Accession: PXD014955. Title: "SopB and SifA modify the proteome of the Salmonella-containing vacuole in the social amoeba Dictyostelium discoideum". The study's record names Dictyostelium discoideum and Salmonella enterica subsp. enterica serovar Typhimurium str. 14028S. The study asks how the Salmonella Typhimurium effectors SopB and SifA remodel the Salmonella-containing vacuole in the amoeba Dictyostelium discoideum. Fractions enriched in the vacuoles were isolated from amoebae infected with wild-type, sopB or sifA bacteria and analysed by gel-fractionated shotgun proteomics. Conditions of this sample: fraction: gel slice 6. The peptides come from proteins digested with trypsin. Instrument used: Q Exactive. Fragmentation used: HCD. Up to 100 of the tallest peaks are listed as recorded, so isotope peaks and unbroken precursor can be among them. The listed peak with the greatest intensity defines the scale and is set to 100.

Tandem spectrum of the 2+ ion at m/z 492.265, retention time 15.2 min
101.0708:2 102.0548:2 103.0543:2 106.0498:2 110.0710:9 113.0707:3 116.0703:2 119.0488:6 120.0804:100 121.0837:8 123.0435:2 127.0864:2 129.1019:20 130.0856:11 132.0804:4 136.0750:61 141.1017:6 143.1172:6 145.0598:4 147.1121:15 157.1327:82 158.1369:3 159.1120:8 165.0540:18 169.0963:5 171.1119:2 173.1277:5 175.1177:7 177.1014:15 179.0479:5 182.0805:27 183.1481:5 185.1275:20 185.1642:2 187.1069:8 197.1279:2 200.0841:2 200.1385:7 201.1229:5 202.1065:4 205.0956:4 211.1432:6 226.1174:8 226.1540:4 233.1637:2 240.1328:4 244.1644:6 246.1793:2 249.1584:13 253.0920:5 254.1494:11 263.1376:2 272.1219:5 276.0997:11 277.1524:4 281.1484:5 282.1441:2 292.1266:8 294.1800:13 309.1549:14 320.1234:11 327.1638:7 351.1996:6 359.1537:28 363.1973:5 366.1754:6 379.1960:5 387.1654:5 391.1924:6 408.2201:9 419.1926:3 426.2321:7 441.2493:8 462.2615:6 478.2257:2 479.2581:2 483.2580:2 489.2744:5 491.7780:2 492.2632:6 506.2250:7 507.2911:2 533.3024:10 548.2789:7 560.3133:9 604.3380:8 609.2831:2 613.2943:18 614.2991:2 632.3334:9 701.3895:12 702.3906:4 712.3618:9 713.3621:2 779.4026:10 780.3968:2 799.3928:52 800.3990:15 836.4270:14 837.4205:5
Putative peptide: ALSVD[Carbamidomethyl]FFK, probability 90%
Molecular formula: C47H70N10O13 | Theoretical neutral mass: 982.5124 Da | Intensity explained: 47% | Backbone bonds with an ion: 6 of 7 | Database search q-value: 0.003 | Organism: Dictyostelium discoideum | Measured neutral mass: 982.515 Da
Fragment annotation: 120.0804 [imm(F)], 157.1327 [a2], 799.3928 [y6], 359.1537 [int(SVD[Carbamidomethyl])], 185.1275 [b2], 129.1019 [y1-H2O], 613.2943 [y4], 147.1121 [y1], 800.3990 [y6 M+1], 294.1800 [y2], 130.0856 [y1-NH3], 254.1494 [b3-H2O], 712.3618 [y5], 441.2493 [y3], 121.0837 [imm(F) M+1], 506.2250 [int(SVD[Carbamidomethyl]F)], 391.1924 [y6-H2O²⁺], 492.2632 [precursor²⁺], 244.1644 [a3], 277.1524 [y2-NH3], 158.1369 [a2 M+1], 419.1926 [int(VD[Carbamidomethyl]F)], 483.2580 [precursor-H2O²⁺], 614.2991 [y4 M+1], 713.3621 [y5 M+1]